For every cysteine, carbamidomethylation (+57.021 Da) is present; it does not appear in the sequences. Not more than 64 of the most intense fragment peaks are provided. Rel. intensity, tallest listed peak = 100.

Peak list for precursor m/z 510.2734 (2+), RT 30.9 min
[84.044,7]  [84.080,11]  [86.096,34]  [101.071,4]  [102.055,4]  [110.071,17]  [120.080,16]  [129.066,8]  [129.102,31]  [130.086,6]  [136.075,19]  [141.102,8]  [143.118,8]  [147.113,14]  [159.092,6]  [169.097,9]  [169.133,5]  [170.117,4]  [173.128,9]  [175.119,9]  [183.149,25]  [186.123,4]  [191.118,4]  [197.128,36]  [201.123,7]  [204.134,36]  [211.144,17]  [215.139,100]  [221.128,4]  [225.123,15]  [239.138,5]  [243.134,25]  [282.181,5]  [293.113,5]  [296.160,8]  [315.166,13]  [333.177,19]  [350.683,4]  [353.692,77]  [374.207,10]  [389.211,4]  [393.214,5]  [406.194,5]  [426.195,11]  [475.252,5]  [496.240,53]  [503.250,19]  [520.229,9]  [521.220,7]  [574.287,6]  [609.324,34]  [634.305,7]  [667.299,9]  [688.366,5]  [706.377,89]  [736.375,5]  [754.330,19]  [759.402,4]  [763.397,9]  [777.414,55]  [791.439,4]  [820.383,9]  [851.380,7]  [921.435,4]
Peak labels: 147.113 (y1 +K), 204.134 (y2 +G), 333.177 (y3 +E), 496.240 (y4 +Y), 609.324 (y5 +L), 706.377 (y6 +P), 353.692 (y6^2+), 777.414 (y7 +A), 389.211 (y7^2+), 243.134 (b2 +EI), 129.102 (y1-H2O), 130.086 (y1-NH3), 186.123 (y2-H2O), 315.166 (y3-H2O), 688.366 (y6-H2O), 759.402 (y7-H2O), 225.123 (b2-H2O), 296.160 (b3-H2O), 393.214 (b4-H2O), 102.055 (a1), 215.139 (a2), 141.102 (int(AP-CO)), 169.097 (int(AP)), 183.149 (int(PL-CO)), 211.144 (int(PL)), 282.181 (int(IAP)), 293.113 (int(YE)), 374.207 (int(PLY)), 503.250 (int(PLYE)), 84.044 (imm. E-H2O), 84.080 (imm. K-NH3), 86.096 (imm. L/I), 136.075 (imm. Y)
Top hit: EIAPLYEGK (very strong, 99%)
Modified residues: none
Formula: C47H74N10O15
Precursor error: -1.2 ppm
Intensity explained: 75%
Bonds covered: 7 of 8
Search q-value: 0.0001
Probably mixed in: VTWIDDSGK [z=2] - 201.123 (b2), 406.194 (y4), 521.220 (y5), 634.305 (y6), 820.383 (y7), 921.435 (y8)

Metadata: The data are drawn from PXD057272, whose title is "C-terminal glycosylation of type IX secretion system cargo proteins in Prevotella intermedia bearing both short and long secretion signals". Biological source: Prevotella intermedia ATCC 25611 = DSM 20706. Conditions of this sample: strain: ATCC 25611; medium: brain-heart infusion and tryptic soy broth with hemin, vitamin K and cysteine; time: 24 h growth. Proteins were digested with trypsin. Measured on Orbitrap Fusion Lumos.